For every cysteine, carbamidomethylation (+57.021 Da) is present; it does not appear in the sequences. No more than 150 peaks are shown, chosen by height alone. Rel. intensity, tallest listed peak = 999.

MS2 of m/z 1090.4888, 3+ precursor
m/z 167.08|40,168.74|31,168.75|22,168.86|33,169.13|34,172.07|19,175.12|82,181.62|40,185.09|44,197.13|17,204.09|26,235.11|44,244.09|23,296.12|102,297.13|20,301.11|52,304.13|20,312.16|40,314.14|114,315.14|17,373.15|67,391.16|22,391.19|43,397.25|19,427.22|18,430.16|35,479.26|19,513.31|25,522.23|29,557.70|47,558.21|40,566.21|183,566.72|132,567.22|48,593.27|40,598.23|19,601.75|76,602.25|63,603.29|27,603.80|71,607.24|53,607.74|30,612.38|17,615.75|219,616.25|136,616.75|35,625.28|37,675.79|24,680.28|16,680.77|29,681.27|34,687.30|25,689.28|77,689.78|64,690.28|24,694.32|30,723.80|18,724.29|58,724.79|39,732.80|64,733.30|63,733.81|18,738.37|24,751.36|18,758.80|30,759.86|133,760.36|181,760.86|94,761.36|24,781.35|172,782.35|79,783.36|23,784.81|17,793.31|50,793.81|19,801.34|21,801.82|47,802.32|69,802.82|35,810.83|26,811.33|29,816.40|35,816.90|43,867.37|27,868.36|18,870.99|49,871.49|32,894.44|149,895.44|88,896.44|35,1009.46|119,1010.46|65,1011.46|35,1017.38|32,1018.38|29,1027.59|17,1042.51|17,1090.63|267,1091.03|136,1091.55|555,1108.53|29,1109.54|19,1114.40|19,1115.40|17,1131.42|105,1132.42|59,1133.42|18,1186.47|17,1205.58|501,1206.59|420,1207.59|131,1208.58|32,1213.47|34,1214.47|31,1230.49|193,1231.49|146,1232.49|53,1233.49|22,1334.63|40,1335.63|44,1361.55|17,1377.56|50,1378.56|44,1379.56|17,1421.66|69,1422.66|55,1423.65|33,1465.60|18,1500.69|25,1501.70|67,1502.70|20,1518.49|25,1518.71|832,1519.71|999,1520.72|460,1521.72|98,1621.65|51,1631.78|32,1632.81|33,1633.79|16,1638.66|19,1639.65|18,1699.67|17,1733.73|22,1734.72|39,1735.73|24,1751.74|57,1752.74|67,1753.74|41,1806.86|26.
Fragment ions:
- 175.12: y1
- 391.19: y3
- 522.23: y4
- 593.27: y5
- 694.32: y6
- 781.35: y7
- 894.44: y8
- 1009.46: y9
- 1108.53: y10
- 1205.58: y11
- 603.29: y11^2
- 1334.63: y12
- 1421.66: y13
- 1518.71: y14
- 759.86: y14^2
- 1631.78: y15
- 816.40: y15^2
- 172.07: b2
- 301.11: b3
- 430.16: b4
- 1017.38: b9
- 1131.42: b10
- 566.21: b10^2
- 1230.49: b11
- 615.75: b11^2
- 1377.56: b12
- 689.28: b12^2
- 732.80: b13^2
- 1638.66: b15
- 1751.74: b16
- 1500.69: y14-18
- 1501.70: y14-17
- 1114.40: b10-17
- 557.70: b10-17^2
- 1213.47: b11-17
- 607.24: b11-17^2
- 680.28: b12-18^2
- 680.77: b12-17^2
- 723.80: b13-18^2
- 724.29: b13-17^2
- 810.83: b15-18^2
- 1733.73: b16-18
- 1734.72: b16-17
- 867.37: b16-18^2
- 167.08: internal-PS-18
- 169.13: internal-PV-28
- 185.09: internal-PS
- 197.13: internal-PV
- 235.11: internal-FS
- 244.09: internal-EN
- 296.12: internal-PSE-18
- 312.16: internal-PVD
- 314.14: internal-PSE
- 391.16: internal-STAM
- 427.22: internal-LPSE
- 625.28: internal-PSEPVD
- 297.13: internal-PSE-18 isotope
- 315.14: internal-PSE isotope
- 558.21: b10-17^2 isotope
- 566.72: b10^2 isotope
- 567.22: b10^2 2nd isotope
- 607.74: b11-17^2 isotope
- 616.25: b11^2 isotope
- 616.75: b11^2 2nd isotope
- 681.27: b12-17^2 isotope
- 689.78: b12^2 isotope
- 690.28: b12^2 2nd isotope
- 724.79: b13-17^2 isotope
- 733.30: b13^2 isotope
- 733.81: b13^2 2nd isotope
- 760.36: y14^2 isotope
- 760.86: y14^2 2nd isotope
- 761.36: y14^2 3rd isotope
- 782.35: y7 isotope
- 783.36: y7 2nd isotope
- 811.33: b15-18^2 isotope
- 816.90: y15^2 isotope
- 895.44: y8 isotope
- 896.44: y8 2nd isotope
- 1010.46: y9 isotope
- 1011.46: y9 2nd isotope
- 1018.38: b9 isotope
- 1109.54: y10 isotope
- 1115.40: b10-17 isotope
- 1132.42: b10 isotope
- 1133.42: b10 2nd isotope
- 1206.59: y11 isotope
- 1207.59: y11 2nd isotope
- 1208.58: y11 3rd isotope
- 1214.47: b11-17 isotope
- 1231.49: b11 isotope
- 1232.49: b11 2nd isotope
- 1233.49: b11 3rd isotope
- 1335.63: y12 isotope
- 1378.56: b12 isotope
- 1379.56: b12 2nd isotope
- 1422.66: y13 isotope
- 1423.65: y13 2nd isotope
- 1502.70: y14-17 isotope
- 1519.71: y14 isotope
- 1520.72: y14 2nd isotope
- 1521.72: y14 3rd isotope
- 1639.65: b15 isotope
- 1735.73: b16-17 isotope
- 1752.74: b16 isotope
- 1753.74: b16 2nd isotope
ID: NGEENKDDDNVFSSSLPSEPVDISTAMSER
Posterior probability: 0.99
Modified residues: none
Molecular formula: C133H209N37O57S
Explained intensity: 80%
Observed mass: 3268.445 Da
Residues whose order the peaks leave open: N1-G2, N5-D9, S28-E29

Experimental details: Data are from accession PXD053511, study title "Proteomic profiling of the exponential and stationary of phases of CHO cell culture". Sample source (organism): Cricetulus griseus. Sample details: strain: CHO-K1GS (non-antibody producing); material: cell pellet; medium: CD FortiCHO with 4 mM L-glutamine; treatment: cycloheximide before harvest; dose: 100 µg/ml for 5 min; time: 96 h (exponential phase). Protease used: trypsin. Spectra were recorded on Orbitrap Eclipse using HCD fragmentation.